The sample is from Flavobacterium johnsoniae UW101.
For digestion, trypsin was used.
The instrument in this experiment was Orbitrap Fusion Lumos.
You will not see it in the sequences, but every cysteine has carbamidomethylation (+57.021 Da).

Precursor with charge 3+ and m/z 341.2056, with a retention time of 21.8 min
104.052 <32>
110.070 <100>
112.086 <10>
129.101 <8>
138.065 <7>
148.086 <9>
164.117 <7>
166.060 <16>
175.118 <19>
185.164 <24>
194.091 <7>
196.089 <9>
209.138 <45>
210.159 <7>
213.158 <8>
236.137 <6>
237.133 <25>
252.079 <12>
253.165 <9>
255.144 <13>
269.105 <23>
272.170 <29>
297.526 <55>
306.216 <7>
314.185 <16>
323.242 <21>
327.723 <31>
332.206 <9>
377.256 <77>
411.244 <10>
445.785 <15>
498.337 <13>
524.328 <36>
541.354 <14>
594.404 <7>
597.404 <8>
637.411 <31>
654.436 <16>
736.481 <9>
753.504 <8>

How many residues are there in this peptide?
8 residues in total.

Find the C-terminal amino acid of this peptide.
Residue: arginine (R).

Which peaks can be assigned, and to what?
y1 175.118
y2 272.170
y4 541.354
y5 654.436
y5^2 327.723
y6 753.504
y6^2 377.256
y7^2 445.785
y7^3 297.526
b2 269.105
y2-17 255.144
y3-17 411.244
y4-17 524.328
y5-17 637.411
y6-17 736.481
internal VI-28 185.164
internal HV-28 209.138
internal VI 213.158
internal HV 237.133
imm(M) 104.052
imm(H) 110.070
imm(R-17) 112.086

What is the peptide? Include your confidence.
1. MHVIIRPR (confident, 99%)